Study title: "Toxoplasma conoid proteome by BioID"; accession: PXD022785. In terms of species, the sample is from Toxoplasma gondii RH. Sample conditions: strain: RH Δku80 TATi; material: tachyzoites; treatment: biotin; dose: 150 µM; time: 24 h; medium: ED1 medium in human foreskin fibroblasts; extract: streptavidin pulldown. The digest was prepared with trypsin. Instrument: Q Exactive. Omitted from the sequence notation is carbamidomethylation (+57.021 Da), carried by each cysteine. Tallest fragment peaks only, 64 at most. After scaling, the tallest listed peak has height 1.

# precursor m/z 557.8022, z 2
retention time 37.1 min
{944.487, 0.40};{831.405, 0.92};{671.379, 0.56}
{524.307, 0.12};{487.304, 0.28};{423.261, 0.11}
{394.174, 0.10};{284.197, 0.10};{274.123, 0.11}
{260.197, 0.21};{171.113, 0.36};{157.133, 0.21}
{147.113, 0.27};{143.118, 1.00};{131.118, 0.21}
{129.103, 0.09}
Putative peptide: GLLCFTYLK (99%)
Formula: C53H83N11O13S
Bonds covered: 7 of 8
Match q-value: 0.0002
Protein: Internalin, putative (BN1205_041350, B9QR23)
Position in protein: 231-239
Residues whose order the peaks leave open: G1-L2
Labelled peaks: 147.113 (y1), 260.197 (y2), 423.261 (y3), 524.307 (y4), 671.379 (y5), 831.405 (y6), 944.487 (y7), 171.113 (b2), 284.197 (b3), 129.103 (y1-H2O), 143.118 (a2), 274.123 (int LC)